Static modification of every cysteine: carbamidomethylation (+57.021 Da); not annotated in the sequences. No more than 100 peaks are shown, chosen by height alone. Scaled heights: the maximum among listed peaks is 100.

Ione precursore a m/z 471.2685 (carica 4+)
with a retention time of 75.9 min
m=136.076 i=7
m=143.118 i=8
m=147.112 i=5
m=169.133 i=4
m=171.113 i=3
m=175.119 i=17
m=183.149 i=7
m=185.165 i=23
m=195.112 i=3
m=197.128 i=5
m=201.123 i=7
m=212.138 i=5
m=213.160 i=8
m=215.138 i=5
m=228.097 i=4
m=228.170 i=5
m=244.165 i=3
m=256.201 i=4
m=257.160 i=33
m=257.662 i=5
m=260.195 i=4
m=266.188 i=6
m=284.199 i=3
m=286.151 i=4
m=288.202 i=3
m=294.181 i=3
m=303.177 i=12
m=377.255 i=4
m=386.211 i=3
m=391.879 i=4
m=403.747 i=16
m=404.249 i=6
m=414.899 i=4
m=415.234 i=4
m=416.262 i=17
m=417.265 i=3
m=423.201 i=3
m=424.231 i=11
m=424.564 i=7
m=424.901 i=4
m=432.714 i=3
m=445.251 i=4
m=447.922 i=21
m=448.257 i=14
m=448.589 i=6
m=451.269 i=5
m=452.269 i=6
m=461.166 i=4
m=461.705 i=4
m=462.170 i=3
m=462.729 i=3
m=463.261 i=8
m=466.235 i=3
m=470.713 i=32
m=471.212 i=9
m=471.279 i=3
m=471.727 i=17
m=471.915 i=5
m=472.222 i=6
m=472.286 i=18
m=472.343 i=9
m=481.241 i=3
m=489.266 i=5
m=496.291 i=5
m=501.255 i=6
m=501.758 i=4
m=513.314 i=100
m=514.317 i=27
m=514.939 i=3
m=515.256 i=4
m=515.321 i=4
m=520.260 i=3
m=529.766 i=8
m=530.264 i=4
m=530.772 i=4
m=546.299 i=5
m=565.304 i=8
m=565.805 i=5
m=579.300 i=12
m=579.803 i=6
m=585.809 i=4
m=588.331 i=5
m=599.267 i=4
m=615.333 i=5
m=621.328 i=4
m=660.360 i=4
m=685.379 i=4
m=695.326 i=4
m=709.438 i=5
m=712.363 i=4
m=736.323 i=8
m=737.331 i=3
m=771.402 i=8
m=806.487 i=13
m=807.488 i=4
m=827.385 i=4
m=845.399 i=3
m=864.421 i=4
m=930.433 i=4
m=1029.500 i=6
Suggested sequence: LVKPEEN(deam)HKPPVPLQR 0.90
Modifications: deamidation on N7
Calculated monoisotopic mass: 1881.0472 Da
Precursor mass error: -1.2 ppm
Bonds covered: 9 of 15
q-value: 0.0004
Measured neutral mass: 1881.045 Da
Order not shown by the fragments: L1-V2, P4-K9
Interpreted peaks: 169.13 -> PV-CO internal; 175.12 -> y_1; 185.17 -> a_2; 195.11 -> PP internal; 197.13 -> PV internal; 213.16 -> b_2; 228.17 -> VK internal; 257.16 -> y_4++; 257.66 -> y_4++ M+1; 286.15 -> y_2-NH3; 294.18 -> PPV internal; 303.18 -> y_2; 391.88 -> b_10+++; 403.75 -> y_7++; 404.25 -> y_7++ M+1; 416.26 -> y_3; 417.27 -> y_3 M+1; 424.23 -> b_11+++; 424.56 -> b_11+++ M+1; 424.90 -> b_11+++ M+2; 496.29 -> y_4-NH3; 513.31 -> y_4; 514.32 -> y_4 M+1; 515.32 -> y_4 M+2; 685.38 -> b_12++; 709.44 -> y_6; 736.32 -> PEEN(deam)HK internal; 737.33 -> PEEN(deam)HK internal M+1; 771.40 -> y_13++; 806.49 -> y_7; 807.49 -> y_7 M+1

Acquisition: The sample: organism: Synechococcus; treatment: cyanophage infection. Protein cleavage by trypsin. The instrument in this experiment was Q Exactive; ions were fragmented by HCD.